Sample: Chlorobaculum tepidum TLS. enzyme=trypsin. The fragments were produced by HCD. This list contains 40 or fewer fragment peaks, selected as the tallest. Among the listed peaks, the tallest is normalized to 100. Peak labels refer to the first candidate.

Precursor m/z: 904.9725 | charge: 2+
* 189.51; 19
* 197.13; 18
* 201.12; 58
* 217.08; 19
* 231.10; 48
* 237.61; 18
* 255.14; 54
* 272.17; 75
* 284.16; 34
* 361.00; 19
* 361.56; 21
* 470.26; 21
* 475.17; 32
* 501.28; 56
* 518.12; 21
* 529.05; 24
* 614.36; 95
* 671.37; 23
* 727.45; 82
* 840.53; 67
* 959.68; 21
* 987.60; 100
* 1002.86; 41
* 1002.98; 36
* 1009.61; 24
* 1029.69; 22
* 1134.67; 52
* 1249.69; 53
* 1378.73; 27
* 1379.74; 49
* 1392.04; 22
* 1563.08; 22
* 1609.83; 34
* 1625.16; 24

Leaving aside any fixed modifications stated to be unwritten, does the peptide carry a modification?
No modifications to list.

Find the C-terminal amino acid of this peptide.
R, arginine.

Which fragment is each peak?
272.17 [y2 +PR]; 501.28 [y4 +TQ]; 614.36 [y5 +L]; 727.45 [y6 +I]; 840.53 [y7 +L]; 987.60 [y8 +F]; 1134.67 [y9 +F]; 1249.69 [y10 +D]; 1378.73 [y11 +E]; 201.12 [b2 +SL]; 255.14 [y2-NH3]; 284.16 [b3-H2O]; 231.10 [int. TE]; 475.17 [int. TEED]

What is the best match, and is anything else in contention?
SLTEEDFFLILTQPR [0.99]

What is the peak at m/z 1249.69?
The peak at m/z 1249.69 comes from y10, that is, the last 10 residues (DFFLILTQPR), charge 1+.

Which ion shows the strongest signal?
The ion y8 gives the peak at m/z 987.60; it corresponds to the last 8 residues (FLILTQPR), charge 1+.

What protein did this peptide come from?
ATP-dependent protease ATPase subunit HslU (hslU, Q8KD63), residues 377 to 391.